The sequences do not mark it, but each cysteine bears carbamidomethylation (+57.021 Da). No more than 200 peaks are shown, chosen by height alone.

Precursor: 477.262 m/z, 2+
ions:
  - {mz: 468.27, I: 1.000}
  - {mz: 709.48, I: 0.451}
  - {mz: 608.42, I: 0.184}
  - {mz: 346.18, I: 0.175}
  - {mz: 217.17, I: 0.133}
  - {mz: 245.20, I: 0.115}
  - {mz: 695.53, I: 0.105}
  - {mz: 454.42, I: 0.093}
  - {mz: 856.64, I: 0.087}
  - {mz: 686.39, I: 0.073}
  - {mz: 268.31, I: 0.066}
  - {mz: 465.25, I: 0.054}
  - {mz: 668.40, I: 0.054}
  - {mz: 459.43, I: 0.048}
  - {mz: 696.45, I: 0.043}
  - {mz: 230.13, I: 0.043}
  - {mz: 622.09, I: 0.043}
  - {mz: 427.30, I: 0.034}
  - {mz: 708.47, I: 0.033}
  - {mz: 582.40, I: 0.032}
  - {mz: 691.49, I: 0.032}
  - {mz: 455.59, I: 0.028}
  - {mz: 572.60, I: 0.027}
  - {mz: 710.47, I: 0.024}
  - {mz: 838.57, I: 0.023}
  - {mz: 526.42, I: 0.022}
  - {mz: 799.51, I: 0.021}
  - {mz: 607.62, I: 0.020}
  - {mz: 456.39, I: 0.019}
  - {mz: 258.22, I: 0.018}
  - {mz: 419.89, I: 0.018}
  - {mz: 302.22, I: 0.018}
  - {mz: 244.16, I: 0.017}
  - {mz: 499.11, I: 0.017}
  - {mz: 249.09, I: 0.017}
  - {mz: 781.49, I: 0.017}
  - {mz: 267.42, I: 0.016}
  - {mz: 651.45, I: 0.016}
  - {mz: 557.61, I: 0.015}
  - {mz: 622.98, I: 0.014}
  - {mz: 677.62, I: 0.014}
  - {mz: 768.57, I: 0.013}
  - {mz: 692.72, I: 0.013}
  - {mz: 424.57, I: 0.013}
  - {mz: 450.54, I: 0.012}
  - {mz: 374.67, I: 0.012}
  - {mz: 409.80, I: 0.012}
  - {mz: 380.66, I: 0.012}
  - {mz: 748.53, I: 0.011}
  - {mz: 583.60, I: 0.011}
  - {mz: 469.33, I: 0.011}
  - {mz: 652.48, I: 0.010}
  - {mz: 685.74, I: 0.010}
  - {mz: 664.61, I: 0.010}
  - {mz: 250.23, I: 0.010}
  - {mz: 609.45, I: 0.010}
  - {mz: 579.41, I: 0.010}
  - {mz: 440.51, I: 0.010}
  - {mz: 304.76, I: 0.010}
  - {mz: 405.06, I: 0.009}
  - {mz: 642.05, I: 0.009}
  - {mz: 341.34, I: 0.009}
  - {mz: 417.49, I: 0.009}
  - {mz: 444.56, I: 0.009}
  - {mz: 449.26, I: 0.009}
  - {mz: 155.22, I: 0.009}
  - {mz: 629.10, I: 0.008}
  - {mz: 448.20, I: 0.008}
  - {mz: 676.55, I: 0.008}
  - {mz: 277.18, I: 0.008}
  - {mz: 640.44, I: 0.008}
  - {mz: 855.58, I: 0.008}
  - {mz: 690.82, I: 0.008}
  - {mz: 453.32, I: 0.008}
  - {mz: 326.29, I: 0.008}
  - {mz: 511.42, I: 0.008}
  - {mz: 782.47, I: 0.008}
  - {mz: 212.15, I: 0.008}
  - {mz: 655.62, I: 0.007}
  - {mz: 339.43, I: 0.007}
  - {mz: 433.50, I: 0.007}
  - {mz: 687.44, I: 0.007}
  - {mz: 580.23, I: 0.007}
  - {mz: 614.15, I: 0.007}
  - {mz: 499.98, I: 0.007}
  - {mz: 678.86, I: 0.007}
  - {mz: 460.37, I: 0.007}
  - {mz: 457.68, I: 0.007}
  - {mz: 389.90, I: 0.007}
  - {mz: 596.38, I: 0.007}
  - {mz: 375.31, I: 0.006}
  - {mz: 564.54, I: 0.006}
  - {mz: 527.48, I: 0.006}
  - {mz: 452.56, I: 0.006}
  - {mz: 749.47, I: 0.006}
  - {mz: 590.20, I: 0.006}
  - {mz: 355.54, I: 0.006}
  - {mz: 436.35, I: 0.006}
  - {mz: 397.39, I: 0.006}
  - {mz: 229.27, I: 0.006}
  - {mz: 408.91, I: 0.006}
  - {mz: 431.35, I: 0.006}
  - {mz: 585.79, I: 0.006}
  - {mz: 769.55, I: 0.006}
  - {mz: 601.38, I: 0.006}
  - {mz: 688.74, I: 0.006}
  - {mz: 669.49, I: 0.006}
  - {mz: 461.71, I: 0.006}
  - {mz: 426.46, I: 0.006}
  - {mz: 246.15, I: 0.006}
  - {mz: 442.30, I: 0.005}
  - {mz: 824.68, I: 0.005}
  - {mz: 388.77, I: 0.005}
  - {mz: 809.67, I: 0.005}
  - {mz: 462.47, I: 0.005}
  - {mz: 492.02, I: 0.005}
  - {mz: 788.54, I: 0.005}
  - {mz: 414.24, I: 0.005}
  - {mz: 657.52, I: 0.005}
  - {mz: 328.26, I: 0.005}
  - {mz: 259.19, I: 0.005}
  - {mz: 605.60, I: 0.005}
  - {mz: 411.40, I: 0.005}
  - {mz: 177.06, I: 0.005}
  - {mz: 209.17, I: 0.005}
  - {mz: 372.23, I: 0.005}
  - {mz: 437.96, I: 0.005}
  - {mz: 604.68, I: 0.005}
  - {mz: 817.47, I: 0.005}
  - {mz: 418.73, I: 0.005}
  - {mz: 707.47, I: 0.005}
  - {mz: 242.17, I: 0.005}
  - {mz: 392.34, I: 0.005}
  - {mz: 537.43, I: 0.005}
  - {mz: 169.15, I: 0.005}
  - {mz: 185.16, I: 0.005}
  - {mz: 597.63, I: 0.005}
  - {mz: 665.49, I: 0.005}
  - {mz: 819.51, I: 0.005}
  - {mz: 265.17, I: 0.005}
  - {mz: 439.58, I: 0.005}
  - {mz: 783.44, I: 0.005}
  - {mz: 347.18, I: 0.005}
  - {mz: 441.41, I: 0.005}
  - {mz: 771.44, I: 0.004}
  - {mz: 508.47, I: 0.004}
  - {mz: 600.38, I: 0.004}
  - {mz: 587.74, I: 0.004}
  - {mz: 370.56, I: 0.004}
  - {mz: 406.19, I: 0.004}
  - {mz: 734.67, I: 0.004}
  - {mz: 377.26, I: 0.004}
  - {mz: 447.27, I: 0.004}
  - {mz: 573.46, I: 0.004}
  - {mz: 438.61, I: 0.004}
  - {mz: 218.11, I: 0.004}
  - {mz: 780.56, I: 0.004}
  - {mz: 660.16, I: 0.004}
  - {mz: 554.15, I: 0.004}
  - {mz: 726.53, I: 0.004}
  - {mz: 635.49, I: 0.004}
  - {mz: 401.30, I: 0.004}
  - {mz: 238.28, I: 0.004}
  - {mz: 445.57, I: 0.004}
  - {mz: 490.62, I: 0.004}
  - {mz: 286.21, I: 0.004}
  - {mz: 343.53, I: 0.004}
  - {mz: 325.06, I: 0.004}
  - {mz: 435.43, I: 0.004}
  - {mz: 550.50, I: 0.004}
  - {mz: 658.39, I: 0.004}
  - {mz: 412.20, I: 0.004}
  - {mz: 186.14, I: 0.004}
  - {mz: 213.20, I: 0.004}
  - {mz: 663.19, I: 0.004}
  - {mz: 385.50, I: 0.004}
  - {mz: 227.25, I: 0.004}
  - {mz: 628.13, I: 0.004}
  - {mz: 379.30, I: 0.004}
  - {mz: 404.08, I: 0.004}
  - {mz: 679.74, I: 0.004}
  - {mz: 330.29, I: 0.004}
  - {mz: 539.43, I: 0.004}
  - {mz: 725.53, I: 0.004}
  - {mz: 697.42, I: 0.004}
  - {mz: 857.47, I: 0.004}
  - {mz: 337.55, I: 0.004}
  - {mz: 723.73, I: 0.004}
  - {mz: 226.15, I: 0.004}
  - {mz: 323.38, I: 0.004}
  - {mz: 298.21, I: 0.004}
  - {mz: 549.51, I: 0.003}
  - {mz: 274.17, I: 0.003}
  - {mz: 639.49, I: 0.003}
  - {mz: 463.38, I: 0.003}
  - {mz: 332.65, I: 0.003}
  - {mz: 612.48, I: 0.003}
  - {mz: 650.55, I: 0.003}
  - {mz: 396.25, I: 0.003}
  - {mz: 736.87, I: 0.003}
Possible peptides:
#1 PFTPNEIK(+8) - 0.99
Precursor neutral mass: 952.509 Da; Residues whose order the peaks leave open: P4-E6
Fragment matches:
- a2, 217.17
- b2, 245.20
- y2, 268.31
- b3, 346.18
- prec-H2O 2+, 468.27
- y5, 608.42
- y5 iso1, 609.45
- b6-H2O, 668.40
- b6-H2O iso1, 669.49
- b6, 686.39
- b6 iso1, 687.44
- y6-H2O, 691.49
- y6, 709.48
- y6 iso1, 710.47
- b7, 799.51
- y7-H2O, 838.57
- y7, 856.64
- y7 iso1, 857.47

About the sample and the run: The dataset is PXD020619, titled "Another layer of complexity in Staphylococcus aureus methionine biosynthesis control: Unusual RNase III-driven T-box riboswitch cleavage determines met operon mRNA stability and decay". Taxonomy: Staphylococcus aureus subsp. aureus str. Newman. Proteins were cut into peptides with trypsin. Precursors were fragmented using CID. Fragment m/z values are accurate only to about 0.5.